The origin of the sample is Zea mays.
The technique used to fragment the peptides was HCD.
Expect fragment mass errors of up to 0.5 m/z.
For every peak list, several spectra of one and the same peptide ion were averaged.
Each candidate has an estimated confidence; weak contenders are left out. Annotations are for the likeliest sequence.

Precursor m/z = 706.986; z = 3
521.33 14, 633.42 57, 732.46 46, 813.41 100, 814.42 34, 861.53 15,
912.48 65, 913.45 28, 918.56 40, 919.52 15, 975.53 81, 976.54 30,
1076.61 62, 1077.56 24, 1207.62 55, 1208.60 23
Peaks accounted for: y5 = 633.42; y6 +V = 732.46; y7 +E = 861.53; y8 +G = 918.56; y9 +G = 975.53; y10 +T = 1076.61; y11 +M = 1207.62; b7 = 813.41; b8 +V = 912.48; b7 M+1 = 814.42; b8 M+1 = 913.45; y8 M+1 = 919.52; y9 M+1 = 976.54; y10 M+1 = 1077.56; y11 M+1 = 1208.60
Call: HNLDDM[Oxidation]AVMTGGEVISEER - 0.90
Explained intensity: 98%
Bonds covered: 8 of 18
Order not shown by the fragments: H1-A7, I15-R19